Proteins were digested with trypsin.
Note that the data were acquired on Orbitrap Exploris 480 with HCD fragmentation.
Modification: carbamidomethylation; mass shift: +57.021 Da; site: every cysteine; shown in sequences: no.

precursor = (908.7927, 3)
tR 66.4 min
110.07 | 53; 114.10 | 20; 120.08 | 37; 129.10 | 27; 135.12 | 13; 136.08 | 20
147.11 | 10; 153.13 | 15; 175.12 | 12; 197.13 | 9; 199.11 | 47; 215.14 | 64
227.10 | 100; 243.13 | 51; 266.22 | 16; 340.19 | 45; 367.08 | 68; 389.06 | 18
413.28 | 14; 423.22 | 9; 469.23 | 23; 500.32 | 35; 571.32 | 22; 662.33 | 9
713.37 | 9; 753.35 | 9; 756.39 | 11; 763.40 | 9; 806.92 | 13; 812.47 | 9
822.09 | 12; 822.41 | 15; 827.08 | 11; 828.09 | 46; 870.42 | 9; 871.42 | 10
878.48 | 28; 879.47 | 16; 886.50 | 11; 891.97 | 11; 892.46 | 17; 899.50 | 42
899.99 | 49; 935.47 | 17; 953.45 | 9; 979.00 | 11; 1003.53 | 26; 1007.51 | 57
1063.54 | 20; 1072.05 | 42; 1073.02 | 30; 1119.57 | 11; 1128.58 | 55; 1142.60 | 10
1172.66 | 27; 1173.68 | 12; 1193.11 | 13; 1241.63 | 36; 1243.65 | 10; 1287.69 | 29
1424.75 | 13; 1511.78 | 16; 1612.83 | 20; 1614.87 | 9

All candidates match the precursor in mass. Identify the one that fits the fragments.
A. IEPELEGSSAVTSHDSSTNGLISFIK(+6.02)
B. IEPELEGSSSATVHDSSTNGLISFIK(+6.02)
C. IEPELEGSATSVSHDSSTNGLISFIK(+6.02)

A (IEPELEGSSAVTSHDSSTNGLISFIK(+6.02)). Matched b and y ions per candidate: 22 for A, 18 for B and 19 for C.

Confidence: 0.99
What each peak is: 110.07 [immonium H], 120.08 [immonium F], 135.12 [y1-H2O+], 153.13 [y1+], 199.11 [int(EP-CO)], 215.14 [a2+], 227.10 [int(EP)], 243.13 [b2+], 266.22 [y2+], 340.19 [b3+], 413.28 [y3+], 469.23 [b4+], 500.32 [y4+], 756.39 [y14++], 806.92 [y15++], 828.09 [y24+++], 891.97 [y17++], 892.46 [y17++ iso1], 935.47 [y18++], 979.00 [y19++], 1007.51 [y20++], 1072.05 [y21++], 1119.57 [y22-H2O++], 1128.58 [y22++], 1172.66 [y11+], 1193.11 [y23++], 1241.63 [y24++], 1287.69 [y12+], 1424.75 [y13+], 1511.78 [y14+], 1612.83 [y15+]